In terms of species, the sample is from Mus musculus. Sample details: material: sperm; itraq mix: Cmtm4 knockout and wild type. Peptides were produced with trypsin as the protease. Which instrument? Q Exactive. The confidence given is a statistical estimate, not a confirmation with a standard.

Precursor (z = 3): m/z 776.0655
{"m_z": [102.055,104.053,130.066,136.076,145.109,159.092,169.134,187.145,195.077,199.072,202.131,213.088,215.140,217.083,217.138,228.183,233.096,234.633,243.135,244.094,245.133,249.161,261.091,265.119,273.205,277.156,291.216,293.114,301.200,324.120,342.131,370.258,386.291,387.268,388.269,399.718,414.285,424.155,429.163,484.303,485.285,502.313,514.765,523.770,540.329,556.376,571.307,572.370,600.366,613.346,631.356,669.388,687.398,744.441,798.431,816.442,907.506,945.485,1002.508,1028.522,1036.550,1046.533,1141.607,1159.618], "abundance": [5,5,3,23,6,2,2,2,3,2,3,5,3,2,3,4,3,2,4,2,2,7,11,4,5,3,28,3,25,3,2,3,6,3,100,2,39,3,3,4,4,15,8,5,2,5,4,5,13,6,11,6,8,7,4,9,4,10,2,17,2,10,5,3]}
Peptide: (itraq4)-GVIWSEETLMEYLENPK(itraq4) (prob. 99%)
PTMs: an iTRAQ 4-plex tag on the N-terminus and an iTRAQ 4-plex tag on K17 | Monoisotopic mass: 2325.1806 Da | Error: -2.6 ppm | Backbone bonds with an ion: 16 of 16 | Source protein: Cytochrome c, testis-specific (Cyct, P00015) | Location: 57-73 | Measured neutral mass: 2325.175 Da
Peak identities:
E immonium 102.055
M immonium 104.053
Y immonium 136.076
intact tag 145.109
W immonium 159.092
int TL-CO 187.145
int SE-H2O 199.072
b1 202.131
int TL 215.140
int SE 217.083
int LM-CO 217.138
int ME-CO 233.096
int LE 243.135
int EN 244.094
int LM 245.133
int YL-CO 249.161
int ME 261.091
int EY-CO 265.119
a2 273.205
int YL 277.156
y1 291.216
int EY 293.114
b2 301.200
y2-H2O 370.258
a3 386.291
y2 388.269
b3 414.285
int MEY 424.155
y3-H2O 484.303
y3-NH3 485.285
y3 502.313
a4 572.370
b4 600.366
y4-H2O 613.346
y4 631.356
b5-H2O 669.388
b5 687.398
y5 744.441
b6-H2O 798.431
b6 816.442
y6 907.506
b7 945.485
b8-H2O 1028.522
y7 1036.550
b8 1046.533
b9-H2O 1141.607
b9 1159.618